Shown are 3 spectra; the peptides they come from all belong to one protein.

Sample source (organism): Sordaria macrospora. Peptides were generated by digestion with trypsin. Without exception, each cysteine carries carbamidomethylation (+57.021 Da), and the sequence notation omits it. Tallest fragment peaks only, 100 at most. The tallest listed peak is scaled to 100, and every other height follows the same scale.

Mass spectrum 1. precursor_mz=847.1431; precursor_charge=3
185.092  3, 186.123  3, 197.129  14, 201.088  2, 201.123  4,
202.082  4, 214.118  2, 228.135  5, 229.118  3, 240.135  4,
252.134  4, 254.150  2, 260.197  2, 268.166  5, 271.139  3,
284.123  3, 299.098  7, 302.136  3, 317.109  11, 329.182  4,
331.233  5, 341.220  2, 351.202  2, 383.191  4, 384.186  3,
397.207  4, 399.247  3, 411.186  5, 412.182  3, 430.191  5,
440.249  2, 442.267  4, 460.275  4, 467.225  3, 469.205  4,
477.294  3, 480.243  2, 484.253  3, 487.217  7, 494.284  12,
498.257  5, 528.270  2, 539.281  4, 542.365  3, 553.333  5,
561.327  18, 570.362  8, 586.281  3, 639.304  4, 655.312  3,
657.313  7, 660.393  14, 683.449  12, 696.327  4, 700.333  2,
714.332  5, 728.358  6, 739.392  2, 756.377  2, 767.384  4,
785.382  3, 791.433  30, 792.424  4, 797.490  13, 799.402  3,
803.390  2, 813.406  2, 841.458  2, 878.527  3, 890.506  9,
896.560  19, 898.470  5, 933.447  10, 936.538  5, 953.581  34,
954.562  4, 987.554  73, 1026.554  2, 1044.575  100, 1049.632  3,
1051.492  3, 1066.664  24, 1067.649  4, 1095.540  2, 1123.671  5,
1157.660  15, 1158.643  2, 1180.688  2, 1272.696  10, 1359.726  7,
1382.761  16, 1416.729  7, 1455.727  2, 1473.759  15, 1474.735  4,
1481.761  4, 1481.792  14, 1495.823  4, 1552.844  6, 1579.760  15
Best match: KLTNIINVGIGGSDLGPVMVTEALK
Probability: 99%
Peak annotations: {"260.197": "y2", "331.233": "y3", "460.275": "y4", "561.327": "y5", "660.393": "y6", "791.433": "y7", "890.506": "y8", "987.554": "y9", "494.284": "y9²⁺", "1044.575": "y10", "1157.660": "y11", "1272.696": "y12", "1359.726": "y13", "1416.729": "y14", "1473.759": "y15", "570.362": "b5", "683.449": "b6", "797.490": "b7", "399.247": "b7²⁺", "896.560": "b8", "953.581": "b9", "477.294": "b9²⁺", "1066.664": "b10", "1123.671": "b11", "1180.688": "b12", "1382.761": "b14", "1495.823": "b15", "1552.844": "b16", "442.267": "y4-H2O", "1026.554": "y10-H2O", "1455.727": "y15-H2O", "440.249": "b4-NH3", "553.333": "b5-NH3", "936.538": "b9-NH3", "1049.632": "b10-NH3", "542.365": "a5", "841.458": "precursor-NH3³⁺", "186.123": "int NV-CO", "197.129": "int PV", "201.088": "int EA", "201.123": "int VT", "202.082": "int GGS", "214.118": "int NV", "228.135": "int NI", "229.118": "int DL", "254.150": "int GPV", "268.166": "int LGP", "271.139": "int NVG", "284.123": "int TEA-H2O", "302.136": "int TEA", "317.109": "int GGSD", "329.182": "int LTN", "341.220": "int NII", "383.191": "int DLGP"}

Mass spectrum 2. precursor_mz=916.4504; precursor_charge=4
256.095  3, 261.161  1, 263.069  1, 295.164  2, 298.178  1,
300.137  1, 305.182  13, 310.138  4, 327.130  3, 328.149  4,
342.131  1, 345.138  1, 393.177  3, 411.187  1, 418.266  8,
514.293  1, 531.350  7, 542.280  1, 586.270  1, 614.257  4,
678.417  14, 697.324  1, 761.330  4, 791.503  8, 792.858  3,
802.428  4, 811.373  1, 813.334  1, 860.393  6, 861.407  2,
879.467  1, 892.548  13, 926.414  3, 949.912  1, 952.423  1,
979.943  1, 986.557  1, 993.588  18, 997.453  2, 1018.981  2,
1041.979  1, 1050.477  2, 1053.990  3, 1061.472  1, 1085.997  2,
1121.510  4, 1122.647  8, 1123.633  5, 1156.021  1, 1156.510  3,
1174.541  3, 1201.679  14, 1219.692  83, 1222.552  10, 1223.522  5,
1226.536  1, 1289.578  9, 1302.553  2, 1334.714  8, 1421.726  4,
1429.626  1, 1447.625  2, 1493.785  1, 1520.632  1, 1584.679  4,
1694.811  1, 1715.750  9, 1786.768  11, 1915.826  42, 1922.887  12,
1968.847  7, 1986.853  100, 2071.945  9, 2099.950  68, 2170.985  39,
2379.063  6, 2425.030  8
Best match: DM(+15.99)TLHFVSNIDGTHMAEALAASDPETTLFLIASK
Probability: 99%
Peak annotations: {"305.182": "y3", "418.266": "y4", "531.350": "y5", "678.417": "y6", "791.503": "y7", "892.548": "y8", "993.588": "y9", "1122.647": "y10", "1219.692": "y11", "1334.714": "y12", "1421.726": "y13", "263.069": "b2", "614.257": "b5", "761.330": "b6", "860.393": "b7", "1061.472": "b9", "1174.541": "b10", "1289.578": "b11", "1447.625": "b13", "792.858": "b14²⁺", "1715.750": "b15", "1786.768": "b16", "1915.826": "b17", "1986.853": "b18", "2099.950": "b19", "1050.477": "b19²⁺", "2170.985": "b20", "1085.997": "b20²⁺", "1121.510": "b21²⁺", "1222.552": "b23²⁺", "1201.679": "y11-H2O", "697.324": "b6-CH4SO", "1429.626": "b13-H2O", "949.912": "b17-NH3²⁺", "1968.847": "b18-H2O", "1041.979": "b19-NH3²⁺", "1156.021": "b22-H2O²⁺", "1156.510": "b22-NH3²⁺", "2071.945": "a19", "261.161": "int LF", "310.138": "int PET-H2O", "328.149": "int PET", "342.131": "int DPE", "345.138": "int AASD", "542.280": "int PETTL"}

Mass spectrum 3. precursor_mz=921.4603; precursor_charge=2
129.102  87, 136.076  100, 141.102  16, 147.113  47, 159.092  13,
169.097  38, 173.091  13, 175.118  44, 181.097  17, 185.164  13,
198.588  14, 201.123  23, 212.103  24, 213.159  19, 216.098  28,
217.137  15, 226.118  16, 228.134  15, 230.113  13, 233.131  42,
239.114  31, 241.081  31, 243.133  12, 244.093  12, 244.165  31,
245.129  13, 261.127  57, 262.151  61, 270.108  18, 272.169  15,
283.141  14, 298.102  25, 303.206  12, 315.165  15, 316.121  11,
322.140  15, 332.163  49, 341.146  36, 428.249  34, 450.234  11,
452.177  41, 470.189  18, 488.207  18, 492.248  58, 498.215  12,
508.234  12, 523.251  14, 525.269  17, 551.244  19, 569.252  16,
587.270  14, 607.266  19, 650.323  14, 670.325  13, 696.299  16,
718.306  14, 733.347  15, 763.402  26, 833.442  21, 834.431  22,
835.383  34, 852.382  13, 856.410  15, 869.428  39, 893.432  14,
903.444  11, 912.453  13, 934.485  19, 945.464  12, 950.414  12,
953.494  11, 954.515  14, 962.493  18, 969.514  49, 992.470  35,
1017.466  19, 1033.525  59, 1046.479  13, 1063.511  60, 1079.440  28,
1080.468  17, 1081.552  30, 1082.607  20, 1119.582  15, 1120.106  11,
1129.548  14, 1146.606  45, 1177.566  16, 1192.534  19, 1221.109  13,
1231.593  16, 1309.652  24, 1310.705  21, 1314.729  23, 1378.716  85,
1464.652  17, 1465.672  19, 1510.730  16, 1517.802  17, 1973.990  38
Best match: M(+15.99)LASNYLAQAEALM(+15.99)VGK
Probability: 99%
Peak annotations: {"147.113": "y1", "303.206": "y3", "450.234": "y4", "763.402": "y7", "834.431": "y8", "962.493": "y9", "1033.525": "y10", "1146.606": "y11", "1510.730": "y14", "261.127": "b2", "332.163": "b3", "696.299": "b6", "129.102": "y1-H2O", "945.464": "y9-NH3", "233.131": "a2", "912.453": "precursor-H2O²⁺", "136.076": "imm. Y"}

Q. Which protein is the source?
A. Glucose-6-phosphate isomerase (SMACR_00816, A0A8S9A3C7).

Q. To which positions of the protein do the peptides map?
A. KLTNIINVGIGGSDLGPVMVTEALK (160-184), DMTLHFVSNIDGTHMAEALAASDPETTLFLIASK (190-223), MLASNYLAQAEALMVGK (436-452).

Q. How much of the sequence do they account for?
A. 14% of the sequence (76 out of 561 residues).